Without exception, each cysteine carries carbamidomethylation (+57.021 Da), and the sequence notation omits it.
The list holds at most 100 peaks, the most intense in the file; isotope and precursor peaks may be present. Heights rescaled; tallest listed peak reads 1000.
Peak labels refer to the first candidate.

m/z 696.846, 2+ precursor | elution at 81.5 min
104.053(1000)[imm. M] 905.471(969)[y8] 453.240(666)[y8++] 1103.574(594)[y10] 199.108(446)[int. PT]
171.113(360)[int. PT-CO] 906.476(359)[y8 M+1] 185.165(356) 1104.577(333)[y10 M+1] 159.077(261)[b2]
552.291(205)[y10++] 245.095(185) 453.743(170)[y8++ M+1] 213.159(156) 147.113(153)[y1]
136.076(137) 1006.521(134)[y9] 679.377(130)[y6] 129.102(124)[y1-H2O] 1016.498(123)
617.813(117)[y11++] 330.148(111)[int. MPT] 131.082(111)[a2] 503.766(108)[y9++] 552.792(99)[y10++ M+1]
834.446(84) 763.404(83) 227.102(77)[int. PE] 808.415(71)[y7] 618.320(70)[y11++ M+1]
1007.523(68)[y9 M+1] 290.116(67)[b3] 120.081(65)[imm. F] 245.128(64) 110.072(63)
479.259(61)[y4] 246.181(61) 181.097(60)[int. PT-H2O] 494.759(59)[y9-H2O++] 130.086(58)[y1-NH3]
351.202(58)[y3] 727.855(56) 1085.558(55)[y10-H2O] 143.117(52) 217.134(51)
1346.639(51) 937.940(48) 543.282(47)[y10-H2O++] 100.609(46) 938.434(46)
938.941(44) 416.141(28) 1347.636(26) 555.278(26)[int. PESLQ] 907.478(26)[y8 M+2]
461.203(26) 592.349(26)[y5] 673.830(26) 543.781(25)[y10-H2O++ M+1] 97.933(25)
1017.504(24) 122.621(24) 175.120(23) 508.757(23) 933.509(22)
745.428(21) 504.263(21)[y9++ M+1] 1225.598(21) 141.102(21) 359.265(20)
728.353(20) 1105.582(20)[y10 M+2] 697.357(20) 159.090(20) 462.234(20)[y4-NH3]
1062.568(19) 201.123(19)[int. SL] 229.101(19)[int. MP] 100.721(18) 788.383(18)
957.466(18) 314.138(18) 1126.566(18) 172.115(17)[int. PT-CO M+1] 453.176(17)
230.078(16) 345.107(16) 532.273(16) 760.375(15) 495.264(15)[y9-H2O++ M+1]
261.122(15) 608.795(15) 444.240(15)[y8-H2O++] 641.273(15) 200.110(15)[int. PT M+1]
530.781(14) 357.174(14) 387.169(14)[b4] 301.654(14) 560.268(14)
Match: SAMPTPESLQGFK
Estimated confidence: 99%
Modified residues: none
Formula: C61H97N15O20S
Theoretical neutral mass: 1391.6755 Da
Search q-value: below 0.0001
Measured neutral mass: 1391.677 Da

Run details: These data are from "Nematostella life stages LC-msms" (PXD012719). Material from Nematostella vectensis was analysed. The proteins underwent trypsin digestion. MS instrument: Q Exactive | fragmentation: HCD.